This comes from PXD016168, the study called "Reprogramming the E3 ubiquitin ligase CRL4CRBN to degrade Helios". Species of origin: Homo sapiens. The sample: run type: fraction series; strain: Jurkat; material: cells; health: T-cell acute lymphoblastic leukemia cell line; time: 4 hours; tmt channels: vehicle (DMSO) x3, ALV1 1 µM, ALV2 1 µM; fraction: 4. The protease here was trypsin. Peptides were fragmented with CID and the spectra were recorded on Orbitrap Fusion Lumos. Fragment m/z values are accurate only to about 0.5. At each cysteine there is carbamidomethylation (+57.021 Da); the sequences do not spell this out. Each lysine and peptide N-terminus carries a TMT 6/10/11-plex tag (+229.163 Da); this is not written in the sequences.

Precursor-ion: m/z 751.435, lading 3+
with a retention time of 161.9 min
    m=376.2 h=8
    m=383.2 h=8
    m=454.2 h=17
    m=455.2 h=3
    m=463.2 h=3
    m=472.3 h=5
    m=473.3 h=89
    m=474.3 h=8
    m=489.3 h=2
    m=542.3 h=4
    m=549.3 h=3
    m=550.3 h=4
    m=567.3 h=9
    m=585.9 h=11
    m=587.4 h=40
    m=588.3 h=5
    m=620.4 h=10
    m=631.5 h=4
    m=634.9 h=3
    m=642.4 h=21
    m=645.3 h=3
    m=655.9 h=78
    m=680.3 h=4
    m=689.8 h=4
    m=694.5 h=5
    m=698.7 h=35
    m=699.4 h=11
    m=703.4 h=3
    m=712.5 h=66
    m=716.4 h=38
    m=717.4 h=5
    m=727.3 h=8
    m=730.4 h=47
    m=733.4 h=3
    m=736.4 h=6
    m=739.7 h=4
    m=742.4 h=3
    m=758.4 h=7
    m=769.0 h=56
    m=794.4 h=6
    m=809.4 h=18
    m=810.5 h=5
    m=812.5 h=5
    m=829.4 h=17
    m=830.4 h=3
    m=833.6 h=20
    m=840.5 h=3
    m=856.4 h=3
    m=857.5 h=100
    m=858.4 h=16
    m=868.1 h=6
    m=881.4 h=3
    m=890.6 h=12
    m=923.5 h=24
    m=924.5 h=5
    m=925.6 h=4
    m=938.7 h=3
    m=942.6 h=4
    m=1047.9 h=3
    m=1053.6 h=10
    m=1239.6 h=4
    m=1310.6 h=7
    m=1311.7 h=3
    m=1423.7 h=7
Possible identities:
* QGTEIVPVGEALLENPK - very high
Mods: only the fixed ones
Chemical formula: C95[13C]8H172N22[15N]2O31
Theoretical neutral mass: 2251.2829 Da
Bond coverage: 11 of 16
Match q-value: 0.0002
Order not fixed by the main ion series: Q1-E4, P7-V8, G9-E10
Ion assignments: {"b6": 857.5, "y2": 473.3, "b11 2+": 655.9, "b12 2+": 712.5, "b13 2+": 769.0, "a5": 730.4, "y3": 587.4, "y4": 716.4, "y11 2+": 698.7, "b14 2+": 833.6, "y5": 829.4, "b6 isotope": 858.4, "b15 2+": 890.6, "y4-NH3": 699.4, "b8": 1053.6, "b10 2+": 620.4, "y1": 376.2, "y2 isotope": 474.3, "b5": 758.4, "b12": 1423.7, "b11": 1310.6, "y3 isotope": 588.3, "y5-NH3": 812.5, "y4 isotope": 717.4, "b10": 1239.6, "y6": 942.6, "b12-H2O 2+": 703.4, "y5 isotope": 830.4, "b4": 645.3, "b11 isotope": 1311.7, "b15-H2O 2+": 881.4, "b6-NH3": 840.5}